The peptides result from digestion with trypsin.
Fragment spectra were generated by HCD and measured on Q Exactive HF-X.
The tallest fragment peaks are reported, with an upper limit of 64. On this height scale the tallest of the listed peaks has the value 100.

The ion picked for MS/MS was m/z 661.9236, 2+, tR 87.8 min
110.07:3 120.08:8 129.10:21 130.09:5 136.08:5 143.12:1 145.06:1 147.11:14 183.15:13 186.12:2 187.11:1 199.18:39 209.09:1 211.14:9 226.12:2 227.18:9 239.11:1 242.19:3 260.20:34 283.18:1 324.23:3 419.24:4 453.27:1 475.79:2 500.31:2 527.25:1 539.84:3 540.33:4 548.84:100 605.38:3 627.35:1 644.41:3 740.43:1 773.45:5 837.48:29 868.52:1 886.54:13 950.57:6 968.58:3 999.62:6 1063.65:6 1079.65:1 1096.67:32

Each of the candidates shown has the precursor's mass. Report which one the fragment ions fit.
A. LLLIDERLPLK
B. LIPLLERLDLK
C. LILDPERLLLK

Option B. Matched b and y ion counts: 7 for A, 13 for B and 11 for C.

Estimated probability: 0.95
Fragment assignments:
y9++: 548.84
a2: 199.18
y2: 260.20
y9: 1096.67
y1-H2O: 129.10
y1: 147.11
y7: 886.54
IP-CO internal: 183.15
b2: 227.18
IP internal: 211.14
b9: 1063.65
y8: 999.62
y1-NH3: 130.09
y6: 773.45
y9-H2O++ iso1: 540.33
y2-H2O: 242.19
b3: 324.23
y9-H2O++: 539.84
y5: 644.41
y10++: 605.38
y8++: 500.31
y9-NH3: 1079.65
PLLE internal: 453.27